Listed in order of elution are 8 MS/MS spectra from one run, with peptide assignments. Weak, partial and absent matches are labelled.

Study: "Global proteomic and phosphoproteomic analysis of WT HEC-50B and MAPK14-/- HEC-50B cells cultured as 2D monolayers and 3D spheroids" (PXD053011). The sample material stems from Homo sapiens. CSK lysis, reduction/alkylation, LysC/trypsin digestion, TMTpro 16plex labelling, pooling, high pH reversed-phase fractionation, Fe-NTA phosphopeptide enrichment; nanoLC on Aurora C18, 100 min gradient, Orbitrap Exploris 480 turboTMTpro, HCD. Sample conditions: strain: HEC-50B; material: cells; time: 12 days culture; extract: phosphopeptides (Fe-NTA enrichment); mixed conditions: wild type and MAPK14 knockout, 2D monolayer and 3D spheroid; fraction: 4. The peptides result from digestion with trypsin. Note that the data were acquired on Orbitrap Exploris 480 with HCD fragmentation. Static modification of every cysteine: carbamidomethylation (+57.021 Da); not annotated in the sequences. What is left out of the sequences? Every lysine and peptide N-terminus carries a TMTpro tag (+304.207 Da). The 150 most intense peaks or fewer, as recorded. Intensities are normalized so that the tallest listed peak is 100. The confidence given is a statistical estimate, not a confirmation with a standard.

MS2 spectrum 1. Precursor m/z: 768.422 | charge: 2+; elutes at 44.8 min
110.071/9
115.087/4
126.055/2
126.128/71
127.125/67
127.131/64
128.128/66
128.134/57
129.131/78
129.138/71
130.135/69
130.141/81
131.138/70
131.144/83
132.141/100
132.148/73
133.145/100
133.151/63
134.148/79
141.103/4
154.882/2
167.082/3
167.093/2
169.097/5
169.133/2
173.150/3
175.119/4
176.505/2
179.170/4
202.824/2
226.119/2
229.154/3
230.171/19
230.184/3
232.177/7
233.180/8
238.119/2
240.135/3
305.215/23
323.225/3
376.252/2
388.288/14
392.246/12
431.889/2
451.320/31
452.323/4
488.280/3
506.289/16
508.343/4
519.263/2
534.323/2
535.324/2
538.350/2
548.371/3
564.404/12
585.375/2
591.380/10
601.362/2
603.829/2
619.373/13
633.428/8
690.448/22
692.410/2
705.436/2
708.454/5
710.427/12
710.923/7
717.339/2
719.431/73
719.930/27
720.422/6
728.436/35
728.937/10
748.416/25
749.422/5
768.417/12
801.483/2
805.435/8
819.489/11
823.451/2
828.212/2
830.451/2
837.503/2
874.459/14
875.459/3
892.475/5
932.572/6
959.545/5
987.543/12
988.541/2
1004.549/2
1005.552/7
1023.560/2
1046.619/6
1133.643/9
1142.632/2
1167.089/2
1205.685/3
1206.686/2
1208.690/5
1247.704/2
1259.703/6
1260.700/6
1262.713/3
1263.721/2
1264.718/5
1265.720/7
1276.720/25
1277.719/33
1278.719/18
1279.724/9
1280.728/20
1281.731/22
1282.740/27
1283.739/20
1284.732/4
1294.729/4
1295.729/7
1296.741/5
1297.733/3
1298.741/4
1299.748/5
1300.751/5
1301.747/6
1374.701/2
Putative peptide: SNLEGS[+79.9663]LK 0.98
Explained peaks: 133.15 reporter, 132.14 reporter, 131.14 reporter, 130.14 reporter, 134.15 reporter, 129.13 reporter, 132.15 reporter, 719.43 precursor-98(2+), 129.14 reporter, 126.13 reporter, 131.14 reporter, 130.14 reporter, 127.13 reporter, 128.13 reporter, 127.13 reporter, 133.15 reporter, 128.13 reporter, 451.32 y1, 719.93 precursor-98(2+) 13C, 748.42 b4, 305.22 whole tag, 690.45 y4-98, 506.29 b2, 874.46 b6-98, 619.37 b3, 564.40 y2, 987.54 b7-98, 768.42 precursor(2+), 392.25 b1, 819.49 y5-98, 591.38 a3, 633.43 y3-98, 805.44 b5, 720.42 a4, 932.57 y6-98, 1046.62 y7-98, 749.42 b4 13C, 452.32 y1 13C, 875.46 b6-98 13C, 488.28 b2-18, 988.54 b7-98 13C, 601.36 b3-18

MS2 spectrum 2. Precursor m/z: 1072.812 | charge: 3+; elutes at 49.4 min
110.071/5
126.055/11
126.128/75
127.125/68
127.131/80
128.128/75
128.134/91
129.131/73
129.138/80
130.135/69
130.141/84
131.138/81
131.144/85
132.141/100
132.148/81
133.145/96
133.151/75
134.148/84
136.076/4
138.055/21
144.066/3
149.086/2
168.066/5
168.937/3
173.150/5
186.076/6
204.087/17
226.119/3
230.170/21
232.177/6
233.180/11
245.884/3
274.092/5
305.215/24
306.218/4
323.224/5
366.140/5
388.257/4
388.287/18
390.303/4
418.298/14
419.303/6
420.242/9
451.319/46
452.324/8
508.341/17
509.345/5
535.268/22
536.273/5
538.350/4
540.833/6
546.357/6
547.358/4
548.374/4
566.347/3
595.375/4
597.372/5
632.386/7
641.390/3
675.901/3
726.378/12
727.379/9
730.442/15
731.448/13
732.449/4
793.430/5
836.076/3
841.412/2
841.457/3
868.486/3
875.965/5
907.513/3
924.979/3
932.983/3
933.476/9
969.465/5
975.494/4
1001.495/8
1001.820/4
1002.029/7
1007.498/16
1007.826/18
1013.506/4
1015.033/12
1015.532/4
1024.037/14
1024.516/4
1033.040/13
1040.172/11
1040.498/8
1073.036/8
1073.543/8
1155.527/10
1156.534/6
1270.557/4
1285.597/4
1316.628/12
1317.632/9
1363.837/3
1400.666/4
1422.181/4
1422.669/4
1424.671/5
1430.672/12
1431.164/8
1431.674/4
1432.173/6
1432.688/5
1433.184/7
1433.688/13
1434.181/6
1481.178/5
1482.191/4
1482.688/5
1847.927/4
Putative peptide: unassigned

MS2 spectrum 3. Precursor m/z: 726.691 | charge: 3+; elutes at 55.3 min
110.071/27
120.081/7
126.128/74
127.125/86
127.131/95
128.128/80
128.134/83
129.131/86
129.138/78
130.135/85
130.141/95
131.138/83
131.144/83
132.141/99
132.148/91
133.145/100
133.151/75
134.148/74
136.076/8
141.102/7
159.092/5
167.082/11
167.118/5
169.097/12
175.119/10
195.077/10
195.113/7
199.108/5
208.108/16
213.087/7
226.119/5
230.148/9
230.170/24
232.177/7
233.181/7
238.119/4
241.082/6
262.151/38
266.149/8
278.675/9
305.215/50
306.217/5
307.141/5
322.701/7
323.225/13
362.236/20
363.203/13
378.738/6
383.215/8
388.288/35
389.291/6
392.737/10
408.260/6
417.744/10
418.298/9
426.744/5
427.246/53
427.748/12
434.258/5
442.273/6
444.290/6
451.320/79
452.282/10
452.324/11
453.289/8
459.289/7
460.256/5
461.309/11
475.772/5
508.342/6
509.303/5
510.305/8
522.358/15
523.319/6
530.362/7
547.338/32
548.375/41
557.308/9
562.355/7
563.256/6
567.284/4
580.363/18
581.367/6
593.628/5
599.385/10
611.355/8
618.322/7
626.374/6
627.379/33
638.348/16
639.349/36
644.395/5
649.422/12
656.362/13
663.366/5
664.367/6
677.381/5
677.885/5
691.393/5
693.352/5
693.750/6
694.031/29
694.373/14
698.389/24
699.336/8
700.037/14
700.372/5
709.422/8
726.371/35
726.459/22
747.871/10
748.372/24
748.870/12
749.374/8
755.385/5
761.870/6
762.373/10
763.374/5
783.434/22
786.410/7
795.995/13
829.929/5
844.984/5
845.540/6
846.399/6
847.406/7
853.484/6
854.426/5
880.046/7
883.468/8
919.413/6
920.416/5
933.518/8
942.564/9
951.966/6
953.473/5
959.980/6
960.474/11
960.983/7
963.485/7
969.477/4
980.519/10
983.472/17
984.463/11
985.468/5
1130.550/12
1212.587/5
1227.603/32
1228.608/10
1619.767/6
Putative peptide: unassigned

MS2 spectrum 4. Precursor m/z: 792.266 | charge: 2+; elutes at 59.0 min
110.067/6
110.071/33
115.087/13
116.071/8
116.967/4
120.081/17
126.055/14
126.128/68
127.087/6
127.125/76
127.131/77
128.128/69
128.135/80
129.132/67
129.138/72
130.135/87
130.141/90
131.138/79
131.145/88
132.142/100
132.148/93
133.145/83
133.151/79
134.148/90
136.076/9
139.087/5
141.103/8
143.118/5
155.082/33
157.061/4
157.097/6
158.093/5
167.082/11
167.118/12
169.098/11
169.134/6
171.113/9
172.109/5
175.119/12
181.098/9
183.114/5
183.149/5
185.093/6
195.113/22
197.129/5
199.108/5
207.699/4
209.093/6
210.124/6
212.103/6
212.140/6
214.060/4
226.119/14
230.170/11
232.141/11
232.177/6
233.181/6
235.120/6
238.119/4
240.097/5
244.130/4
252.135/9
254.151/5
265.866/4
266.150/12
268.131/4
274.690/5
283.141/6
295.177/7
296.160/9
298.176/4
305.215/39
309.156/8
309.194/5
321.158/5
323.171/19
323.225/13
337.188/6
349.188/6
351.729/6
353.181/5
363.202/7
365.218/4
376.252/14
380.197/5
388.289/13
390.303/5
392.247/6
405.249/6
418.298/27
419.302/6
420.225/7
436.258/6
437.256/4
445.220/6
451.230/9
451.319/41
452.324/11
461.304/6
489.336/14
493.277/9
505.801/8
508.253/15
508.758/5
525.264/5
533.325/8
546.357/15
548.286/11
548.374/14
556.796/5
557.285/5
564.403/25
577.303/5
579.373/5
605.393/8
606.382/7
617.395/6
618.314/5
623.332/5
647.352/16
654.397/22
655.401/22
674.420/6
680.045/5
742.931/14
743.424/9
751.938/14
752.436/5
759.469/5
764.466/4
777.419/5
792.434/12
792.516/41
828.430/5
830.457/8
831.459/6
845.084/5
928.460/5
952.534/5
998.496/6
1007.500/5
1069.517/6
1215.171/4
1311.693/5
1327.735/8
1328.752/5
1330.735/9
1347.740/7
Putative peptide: not identified

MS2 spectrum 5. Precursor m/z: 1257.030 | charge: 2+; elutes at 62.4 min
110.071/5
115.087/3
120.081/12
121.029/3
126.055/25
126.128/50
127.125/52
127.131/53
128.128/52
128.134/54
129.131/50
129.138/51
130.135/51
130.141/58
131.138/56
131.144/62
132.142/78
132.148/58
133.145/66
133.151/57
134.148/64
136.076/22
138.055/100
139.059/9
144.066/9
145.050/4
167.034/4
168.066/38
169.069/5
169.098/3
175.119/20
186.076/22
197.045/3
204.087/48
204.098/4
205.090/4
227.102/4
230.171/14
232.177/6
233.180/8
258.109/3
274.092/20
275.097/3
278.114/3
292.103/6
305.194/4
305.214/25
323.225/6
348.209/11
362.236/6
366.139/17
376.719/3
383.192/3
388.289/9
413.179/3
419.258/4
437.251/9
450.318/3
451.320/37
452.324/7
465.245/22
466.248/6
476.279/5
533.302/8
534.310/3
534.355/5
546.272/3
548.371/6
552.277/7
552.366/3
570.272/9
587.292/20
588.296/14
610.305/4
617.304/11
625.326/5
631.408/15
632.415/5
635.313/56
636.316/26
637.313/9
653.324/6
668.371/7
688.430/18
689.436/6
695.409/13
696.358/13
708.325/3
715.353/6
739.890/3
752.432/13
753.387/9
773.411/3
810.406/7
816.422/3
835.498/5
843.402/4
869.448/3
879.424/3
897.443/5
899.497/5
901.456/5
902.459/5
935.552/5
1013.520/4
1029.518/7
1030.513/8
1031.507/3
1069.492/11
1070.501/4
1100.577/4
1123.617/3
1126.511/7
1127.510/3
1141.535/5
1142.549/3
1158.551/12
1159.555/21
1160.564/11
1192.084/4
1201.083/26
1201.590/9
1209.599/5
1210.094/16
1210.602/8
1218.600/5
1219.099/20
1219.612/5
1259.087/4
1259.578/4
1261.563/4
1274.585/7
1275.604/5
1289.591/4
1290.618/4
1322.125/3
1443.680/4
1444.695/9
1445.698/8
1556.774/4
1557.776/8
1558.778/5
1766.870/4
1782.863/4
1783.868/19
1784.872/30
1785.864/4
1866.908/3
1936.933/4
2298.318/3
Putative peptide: unidentified

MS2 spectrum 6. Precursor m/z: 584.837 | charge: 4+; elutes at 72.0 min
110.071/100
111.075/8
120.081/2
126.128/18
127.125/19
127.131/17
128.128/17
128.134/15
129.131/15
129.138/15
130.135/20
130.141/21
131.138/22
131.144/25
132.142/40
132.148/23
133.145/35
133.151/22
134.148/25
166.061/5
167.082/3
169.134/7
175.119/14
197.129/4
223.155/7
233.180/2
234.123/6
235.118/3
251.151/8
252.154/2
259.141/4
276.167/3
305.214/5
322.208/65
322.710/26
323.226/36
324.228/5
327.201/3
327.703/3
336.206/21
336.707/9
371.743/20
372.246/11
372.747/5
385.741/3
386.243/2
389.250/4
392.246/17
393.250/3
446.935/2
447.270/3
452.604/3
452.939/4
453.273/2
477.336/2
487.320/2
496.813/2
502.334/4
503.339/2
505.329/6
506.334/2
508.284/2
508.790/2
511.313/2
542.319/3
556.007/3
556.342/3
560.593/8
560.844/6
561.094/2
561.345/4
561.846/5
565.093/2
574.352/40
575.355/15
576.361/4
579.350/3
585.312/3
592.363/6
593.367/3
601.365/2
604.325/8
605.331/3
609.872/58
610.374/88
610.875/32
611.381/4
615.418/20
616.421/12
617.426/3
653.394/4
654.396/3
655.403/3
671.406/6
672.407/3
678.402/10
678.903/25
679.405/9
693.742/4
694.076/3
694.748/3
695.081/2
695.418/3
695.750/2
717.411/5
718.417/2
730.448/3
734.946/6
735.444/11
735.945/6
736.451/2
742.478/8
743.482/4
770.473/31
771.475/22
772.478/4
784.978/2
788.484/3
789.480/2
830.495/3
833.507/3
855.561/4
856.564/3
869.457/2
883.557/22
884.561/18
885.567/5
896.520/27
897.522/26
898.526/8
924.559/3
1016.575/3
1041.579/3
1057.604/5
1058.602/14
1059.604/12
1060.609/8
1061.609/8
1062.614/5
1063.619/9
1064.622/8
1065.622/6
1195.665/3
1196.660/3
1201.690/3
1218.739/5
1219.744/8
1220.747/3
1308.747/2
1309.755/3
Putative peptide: unknown

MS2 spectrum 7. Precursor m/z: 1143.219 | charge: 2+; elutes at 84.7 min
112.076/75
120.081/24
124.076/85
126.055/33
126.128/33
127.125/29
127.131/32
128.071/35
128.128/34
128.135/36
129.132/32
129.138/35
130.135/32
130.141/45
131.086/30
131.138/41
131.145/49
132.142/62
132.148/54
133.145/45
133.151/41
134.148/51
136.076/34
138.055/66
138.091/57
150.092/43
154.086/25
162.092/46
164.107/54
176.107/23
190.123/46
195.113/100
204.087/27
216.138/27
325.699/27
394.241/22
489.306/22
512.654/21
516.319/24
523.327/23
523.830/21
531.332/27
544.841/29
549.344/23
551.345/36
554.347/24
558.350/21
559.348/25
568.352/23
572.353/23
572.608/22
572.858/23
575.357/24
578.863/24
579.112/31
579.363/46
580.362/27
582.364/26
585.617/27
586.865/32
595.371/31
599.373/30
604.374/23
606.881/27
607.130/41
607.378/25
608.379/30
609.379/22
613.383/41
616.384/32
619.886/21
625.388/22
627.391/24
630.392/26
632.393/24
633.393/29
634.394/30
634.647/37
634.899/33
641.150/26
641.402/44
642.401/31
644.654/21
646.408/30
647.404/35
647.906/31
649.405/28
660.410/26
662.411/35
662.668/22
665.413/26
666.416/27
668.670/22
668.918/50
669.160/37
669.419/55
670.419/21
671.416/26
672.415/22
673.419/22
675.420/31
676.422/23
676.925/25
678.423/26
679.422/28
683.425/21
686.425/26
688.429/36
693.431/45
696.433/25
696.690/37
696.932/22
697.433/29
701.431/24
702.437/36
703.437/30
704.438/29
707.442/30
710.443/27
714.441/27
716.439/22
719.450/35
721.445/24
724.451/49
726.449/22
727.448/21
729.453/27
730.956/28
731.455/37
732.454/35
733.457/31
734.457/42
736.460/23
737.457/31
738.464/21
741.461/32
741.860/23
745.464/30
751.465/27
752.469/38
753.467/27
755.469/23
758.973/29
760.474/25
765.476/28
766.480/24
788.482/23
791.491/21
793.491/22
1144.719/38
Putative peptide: not identified

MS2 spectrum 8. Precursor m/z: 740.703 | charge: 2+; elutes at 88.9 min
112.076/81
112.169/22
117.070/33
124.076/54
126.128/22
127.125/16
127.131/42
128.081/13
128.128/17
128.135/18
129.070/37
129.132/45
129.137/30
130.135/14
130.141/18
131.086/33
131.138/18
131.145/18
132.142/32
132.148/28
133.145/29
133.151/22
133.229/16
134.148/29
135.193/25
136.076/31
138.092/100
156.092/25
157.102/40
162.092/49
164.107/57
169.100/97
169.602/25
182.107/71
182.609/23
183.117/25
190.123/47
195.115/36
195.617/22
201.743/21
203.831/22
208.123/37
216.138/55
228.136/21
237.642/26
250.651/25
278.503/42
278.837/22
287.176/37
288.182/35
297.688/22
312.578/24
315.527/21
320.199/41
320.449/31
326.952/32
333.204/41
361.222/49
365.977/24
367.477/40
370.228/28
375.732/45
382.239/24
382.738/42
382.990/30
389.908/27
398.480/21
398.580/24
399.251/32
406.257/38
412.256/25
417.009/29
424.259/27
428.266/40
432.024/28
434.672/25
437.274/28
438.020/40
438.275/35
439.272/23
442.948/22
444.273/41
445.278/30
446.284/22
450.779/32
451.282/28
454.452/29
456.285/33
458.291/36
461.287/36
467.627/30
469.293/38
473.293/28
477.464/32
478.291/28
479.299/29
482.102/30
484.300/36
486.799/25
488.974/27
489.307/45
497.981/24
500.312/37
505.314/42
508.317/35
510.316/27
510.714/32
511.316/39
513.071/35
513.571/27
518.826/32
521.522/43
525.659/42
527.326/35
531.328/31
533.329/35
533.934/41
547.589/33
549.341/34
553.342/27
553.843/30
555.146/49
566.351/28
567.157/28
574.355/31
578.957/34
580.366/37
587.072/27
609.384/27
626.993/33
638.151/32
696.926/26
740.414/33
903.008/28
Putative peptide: no reliable match